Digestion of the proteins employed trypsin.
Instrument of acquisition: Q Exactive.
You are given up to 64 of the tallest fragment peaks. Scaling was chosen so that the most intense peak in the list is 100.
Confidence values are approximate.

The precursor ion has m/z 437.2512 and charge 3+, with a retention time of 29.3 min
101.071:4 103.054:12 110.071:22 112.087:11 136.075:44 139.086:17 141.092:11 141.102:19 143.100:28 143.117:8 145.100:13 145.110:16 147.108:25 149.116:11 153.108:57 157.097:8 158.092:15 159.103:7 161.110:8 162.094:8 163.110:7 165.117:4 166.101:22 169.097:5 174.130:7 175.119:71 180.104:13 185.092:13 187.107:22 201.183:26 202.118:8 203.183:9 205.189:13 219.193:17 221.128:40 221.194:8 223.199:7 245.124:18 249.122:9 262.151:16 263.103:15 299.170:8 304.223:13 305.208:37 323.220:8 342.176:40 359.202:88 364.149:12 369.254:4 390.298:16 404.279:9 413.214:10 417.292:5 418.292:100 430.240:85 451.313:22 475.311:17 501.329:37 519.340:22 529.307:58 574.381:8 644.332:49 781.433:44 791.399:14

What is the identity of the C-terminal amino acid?
That is arginine (R).

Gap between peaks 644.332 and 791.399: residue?
The interval measures 147.067 and matches phenylalanine (F), residue mass 147.068.

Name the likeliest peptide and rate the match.
[iTRAQ8plex]-ITFDVAPSR
Chance of being right: 99%

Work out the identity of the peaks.
175.119 is y1 +R, 262.151 is y2 +S, 359.202 is y3 +P, 180.104 is y3^2, 430.240 is y4 +A, 529.307 is y5 +V, 644.332 is y6 +D, 791.399 is y7 +F, 418.292 is b1 +[iTRAQ8plex]-I, 519.340 is b2 +T, 781.433 is b4 +FD, 158.092 is y1-NH3, 245.124 is y2-NH3, 342.176 is y3-NH3, 413.214 is y4-NH3, 501.329 is b2-H2O, 390.298 is a1, 141.102 is int(AP-CO), 157.097 is int(PS-CO), 169.097 is int(AP), 185.092 is int(PS), 221.128 is int(TF-CO), 249.122 is int(TF), 263.103 is int(FD), 364.149 is int(TFD), 112.087 is imm R-NH3, 305.208 is tag ion

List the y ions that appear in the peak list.
y1, y2, y3, y4, y5, y6 and y7.

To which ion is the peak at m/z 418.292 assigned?
That's b1 at m/z 418.292, in other words the first residue (I), charge 1+.

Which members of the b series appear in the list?
b1, b2 and b4.

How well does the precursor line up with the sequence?
The theoretical m/z is 437.2521, which gives an error of -2.0 ppm.